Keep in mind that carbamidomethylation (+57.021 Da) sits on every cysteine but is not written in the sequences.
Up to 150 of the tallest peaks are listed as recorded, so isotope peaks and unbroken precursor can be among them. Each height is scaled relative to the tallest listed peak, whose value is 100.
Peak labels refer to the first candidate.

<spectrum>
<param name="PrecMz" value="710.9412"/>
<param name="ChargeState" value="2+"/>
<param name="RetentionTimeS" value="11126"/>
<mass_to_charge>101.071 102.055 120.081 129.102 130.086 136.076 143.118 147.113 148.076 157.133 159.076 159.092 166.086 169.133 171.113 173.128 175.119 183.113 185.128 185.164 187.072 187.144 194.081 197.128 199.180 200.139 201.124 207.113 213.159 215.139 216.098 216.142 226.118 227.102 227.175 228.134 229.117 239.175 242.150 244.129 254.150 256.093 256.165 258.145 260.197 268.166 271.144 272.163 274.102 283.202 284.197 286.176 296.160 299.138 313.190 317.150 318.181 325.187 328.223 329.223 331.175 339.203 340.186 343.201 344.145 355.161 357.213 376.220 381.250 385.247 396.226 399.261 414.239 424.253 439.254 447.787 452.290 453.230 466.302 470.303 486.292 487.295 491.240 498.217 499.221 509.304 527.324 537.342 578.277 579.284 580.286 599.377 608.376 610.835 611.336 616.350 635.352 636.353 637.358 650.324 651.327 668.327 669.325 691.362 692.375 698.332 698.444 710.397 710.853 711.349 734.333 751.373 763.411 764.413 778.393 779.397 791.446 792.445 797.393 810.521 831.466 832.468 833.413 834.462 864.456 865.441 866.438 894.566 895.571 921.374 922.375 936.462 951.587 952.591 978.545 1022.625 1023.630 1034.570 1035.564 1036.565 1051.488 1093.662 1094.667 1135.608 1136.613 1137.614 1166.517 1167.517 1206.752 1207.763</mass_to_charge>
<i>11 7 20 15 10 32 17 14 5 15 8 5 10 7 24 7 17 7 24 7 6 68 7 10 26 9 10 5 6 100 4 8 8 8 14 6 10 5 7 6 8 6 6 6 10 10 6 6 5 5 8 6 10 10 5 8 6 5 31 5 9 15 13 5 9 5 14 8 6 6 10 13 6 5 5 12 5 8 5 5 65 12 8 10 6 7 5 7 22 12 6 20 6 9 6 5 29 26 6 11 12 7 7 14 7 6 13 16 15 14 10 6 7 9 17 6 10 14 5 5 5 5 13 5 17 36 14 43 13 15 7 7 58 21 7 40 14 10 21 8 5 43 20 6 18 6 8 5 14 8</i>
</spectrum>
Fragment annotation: 147.11 y1, 260.20 y2, 486.29 y4, 599.38 y5, 698.44 y6, 894.57 y8, 447.79 y8^2, 951.59 y9, 1022.63 y10, 1093.66 y11, 1206.75 y12, 215.14 b2, 328.22 b3, 399.26 b4, 527.32 b6, 129.10 y1-H2O, 130.09 y1-NH3, 197.13 b2-H2O, 381.25 b4-H2O, 452.29 b5-H2O, 509.30 b6-H2O, 187.14 a2, 226.12 AGP internal, 254.15 GPV internal, 256.17 IAA internal, 325.19 AGPV internal, 340.19 LPE internal, 439.25 VLPE internal, 102.06 imm. E, 216.14 b2+i, 329.22 b3+i, 487.30 y4+i, 895.57 y8+i, 952.59 y9+i, 1023.63 y10+i, 1094.67 y11+i, 1207.76 y12+i
Shortlist:
1) TLIAAGPVVLPELK (confidence 0.99)
Theoretical neutral mass: 1419.8701 Da; Error: -1.6 ppm; Share of listed intensity explained: 40%; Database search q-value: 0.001; Observed mass: 1419.868 Da; Peptide ends: one end was not made by the enzyme

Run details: The sample: organism: Synechococcus; treatment: cyanophage infection. Protease used: trypsin. Instrument and fragmentation method: Q Exactive, HCD.